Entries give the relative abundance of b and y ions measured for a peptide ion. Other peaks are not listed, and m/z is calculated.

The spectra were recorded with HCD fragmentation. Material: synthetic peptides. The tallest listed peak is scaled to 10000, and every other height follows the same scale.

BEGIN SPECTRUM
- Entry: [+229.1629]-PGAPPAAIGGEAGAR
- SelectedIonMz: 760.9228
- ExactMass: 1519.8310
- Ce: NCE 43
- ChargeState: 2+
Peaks
175.1190	3701 <y1>
246.1561	300 <y2>
303.1775	700 <y3>
327.2230	300 <b1>
374.2146	4600 <y4>
384.2444	10000 <b2>
455.2816	8101 <b3>
485.2592	300 <y11(2+)>
503.2572	300 <y5>
533.7856	400 <y12(2+)>
552.3343	700 <b4>
560.2787	600 <y6>
617.3002	1600 <y7>
720.4242	1200 <b6>
730.3842	700 <y8>
791.4613	2100 <b7>
801.4213	900 <y9>
872.4584	700 <y10>
904.5453	100 <b8>
969.5112	1400 <y11>
1018.5883	100 <b10>
1066.5640	3301 <y12>
1137.6011	300 <y13>
1147.6309	100 <b11>
1194.6226	500 <y14>
END SPECTRUM

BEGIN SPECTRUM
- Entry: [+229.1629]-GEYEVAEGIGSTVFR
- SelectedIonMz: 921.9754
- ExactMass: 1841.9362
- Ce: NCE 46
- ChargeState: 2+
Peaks
175.1190	5400 <y1>
287.1917	2900 <b1>
322.1874	1100 <y2>
416.2343	6201 <b2>
421.2558	800 <y3>
522.3035	400 <y4>
579.2976	3401 <b3>
609.3355	300 <y5>
666.3569	400 <y6>
708.3402	10000 <b4>
807.4086	3999 <b5>
836.4625	1200 <y8>
878.4457	2200 <b6>
965.5051	200 <y9>
1007.4883	1200 <b7>
1036.5422	500 <y10>
1064.5098	1801 <b8>
1135.6106	300 <y11>
1177.5939	100 <b9>
1427.7166	100 <y13>
END SPECTRUM

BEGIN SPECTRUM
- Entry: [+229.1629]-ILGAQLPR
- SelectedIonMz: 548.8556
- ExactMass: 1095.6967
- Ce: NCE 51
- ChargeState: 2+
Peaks
175.1190	4199 <y1>
272.1717	3999 <y2>
343.2543	6899 <b1>
385.2558	600 <y3>
456.3383	3101 <b2>
513.3598	10000 <b3>
584.3969	6099 <b4>
641.3729	900 <y6>
712.4555	2200 <b5>
754.4570	1100 <y7>
END SPECTRUM

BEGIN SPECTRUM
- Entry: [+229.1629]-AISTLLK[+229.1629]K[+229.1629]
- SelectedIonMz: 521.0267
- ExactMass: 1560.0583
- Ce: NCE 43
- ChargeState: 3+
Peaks
301.2073	10000 <b1>
367.2704	600 <y2(2+)>
376.2757	6299 <y1>
414.2914	3301 <b2>
423.8125	1000 <y3(2+)>
480.3545	700 <y4(2+)>
501.3234	1700 <b3>
530.8784	900 <y5(2+)>
574.3943	2700 <y6(2+)>
593.4022	700 <b7(2+)>
602.3711	2400 <b4>
630.9364	1500 <y7(2+)>
715.4551	2200 <b5>
733.5336	900 <y2>
828.5392	1200 <b6>
846.6177	700 <y3>
959.7018	300 <y4>
1060.7494	300 <y5>
1147.7815	300 <y6>
END SPECTRUM

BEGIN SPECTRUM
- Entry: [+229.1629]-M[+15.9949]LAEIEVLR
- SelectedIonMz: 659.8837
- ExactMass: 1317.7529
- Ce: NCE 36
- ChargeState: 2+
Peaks
175.1190	10000 <y1>
288.2030	746 <y2>
377.2056	1194 <b1>
387.2714	4031 <y3>
490.2897	597 <b2>
516.3140	597 <y4>
561.3268	746 <b3>
629.3981	5674 <y5>
690.3694	3135 <b4>
758.4407	1940 <y6>
803.4534	2239 <b5>
829.4778	6270 <y7>
932.4960	3730 <b6>
942.5618	6719 <y8>
1031.5645	2090 <b7>
1144.6486	1194 <b8>
END SPECTRUM

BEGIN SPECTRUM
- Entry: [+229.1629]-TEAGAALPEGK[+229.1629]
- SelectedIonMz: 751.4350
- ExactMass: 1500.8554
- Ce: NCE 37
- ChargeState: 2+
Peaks
331.2179	1300 <b1>
376.2757	900 <y1>
433.2972	3000 <y2>
460.2605	2700 <b2>
531.2976	1400 <b3>
562.3398	400 <y3>
588.3190	1899 <b4>
659.3926	10000 <y4>
730.3933	6401 <b6>
772.4766	1400 <y5>
843.4774	4399 <b7>
914.5508	300 <y7>
971.5723	800 <y8>
1042.6094	700 <y9>
1069.5728	400 <b9>
1126.5941	100 <b10>
1171.6520	400 <y10>
END SPECTRUM